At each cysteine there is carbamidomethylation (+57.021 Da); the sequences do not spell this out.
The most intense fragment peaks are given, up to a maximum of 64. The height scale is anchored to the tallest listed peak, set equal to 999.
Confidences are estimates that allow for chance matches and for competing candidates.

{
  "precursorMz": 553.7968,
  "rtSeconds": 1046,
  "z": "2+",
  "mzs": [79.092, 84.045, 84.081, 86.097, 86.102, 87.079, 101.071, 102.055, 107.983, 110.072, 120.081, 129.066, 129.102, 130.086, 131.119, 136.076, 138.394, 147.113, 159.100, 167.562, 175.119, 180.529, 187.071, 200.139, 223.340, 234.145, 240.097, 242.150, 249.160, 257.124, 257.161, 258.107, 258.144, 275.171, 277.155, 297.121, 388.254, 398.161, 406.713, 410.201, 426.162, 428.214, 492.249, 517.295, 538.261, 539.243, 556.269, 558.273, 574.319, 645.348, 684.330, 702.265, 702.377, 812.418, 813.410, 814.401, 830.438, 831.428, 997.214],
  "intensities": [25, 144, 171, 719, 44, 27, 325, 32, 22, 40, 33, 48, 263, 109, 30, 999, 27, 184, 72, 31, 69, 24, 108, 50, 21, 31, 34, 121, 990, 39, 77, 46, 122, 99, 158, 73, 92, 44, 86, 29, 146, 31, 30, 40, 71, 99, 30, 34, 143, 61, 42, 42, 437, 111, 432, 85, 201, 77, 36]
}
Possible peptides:
1. YIQGAGELQK: 0.99
Chemical formula: C49H79N13O16
Theoretical neutral mass: 1105.5768 Da
Mass error: +2.1 ppm
Share of listed intensity explained: 83%
Observed mass: 1105.579 Da
Stretches of unproven order: Y1-I2, G4-A5
Annotated peaks:
ion	m/z
imm(E-18)	84.045
imm(K-17)	84.081
imm(L/I)	86.097
imm(Q)	101.071
imm(E)	102.055
internal GA	129.066
y1-18	129.102
y1-17	130.086
imm(Y)	136.076
y1	147.113
internal GE	187.071
internal AGE-18	240.097
internal IQ	242.150
a2	249.160
internal QGA	257.124
y2-18	257.161
internal AGE	258.107
y2-17	258.144
y2	275.171
b2	277.155
y3	388.254
y8-18^2	406.713
internal GELQ	428.214
y4	517.295
y5	574.319
y7	702.377
y8-18	812.418
y8-17	813.410
b8-18	814.401
y8	830.438

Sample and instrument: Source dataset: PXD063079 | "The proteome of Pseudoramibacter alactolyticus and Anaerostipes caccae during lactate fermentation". The study covers Anaerostipes caccae and Pseudoramibacter alactolyticus. Sample conditions: material: cells; time: mid-exponential phase. Enzyme: trypsin. The mass spectrometer used was Q Exactive, with HCD as the fragmentation method.